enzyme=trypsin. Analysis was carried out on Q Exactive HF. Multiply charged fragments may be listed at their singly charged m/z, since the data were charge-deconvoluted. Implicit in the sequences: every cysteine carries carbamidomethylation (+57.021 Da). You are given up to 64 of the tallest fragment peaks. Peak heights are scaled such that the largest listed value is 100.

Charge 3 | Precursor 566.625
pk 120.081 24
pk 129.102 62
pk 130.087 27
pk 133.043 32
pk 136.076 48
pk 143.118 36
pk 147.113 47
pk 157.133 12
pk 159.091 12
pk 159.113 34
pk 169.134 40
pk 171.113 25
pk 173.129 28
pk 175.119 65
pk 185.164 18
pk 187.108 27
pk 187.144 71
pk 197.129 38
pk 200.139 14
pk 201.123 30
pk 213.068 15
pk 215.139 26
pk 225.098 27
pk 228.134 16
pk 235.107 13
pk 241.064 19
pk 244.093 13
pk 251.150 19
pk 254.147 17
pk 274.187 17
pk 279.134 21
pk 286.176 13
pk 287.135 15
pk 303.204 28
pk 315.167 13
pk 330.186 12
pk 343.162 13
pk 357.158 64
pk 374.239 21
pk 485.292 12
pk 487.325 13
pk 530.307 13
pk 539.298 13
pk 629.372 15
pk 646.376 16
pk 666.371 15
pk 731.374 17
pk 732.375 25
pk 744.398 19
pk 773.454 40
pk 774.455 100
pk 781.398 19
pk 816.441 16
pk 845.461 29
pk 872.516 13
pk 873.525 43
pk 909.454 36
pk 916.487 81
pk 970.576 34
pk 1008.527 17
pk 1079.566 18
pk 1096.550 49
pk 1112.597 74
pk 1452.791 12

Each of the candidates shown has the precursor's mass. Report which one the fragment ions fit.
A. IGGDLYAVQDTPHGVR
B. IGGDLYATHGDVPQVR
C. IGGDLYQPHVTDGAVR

A
Matched b and y ion counts: 10 for A, 7 for B and 6 for C.

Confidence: 99%
Identified fragments:
ion	m/z
Imm-Y	136.076
a2	143.118
b2	171.113
y1	175.119
a3	200.139
b3	228.134
y2	274.187
a4	315.167
b4	343.162
y6	666.371
y7	781.398
y8	909.454
y9	1008.527
y10	1079.566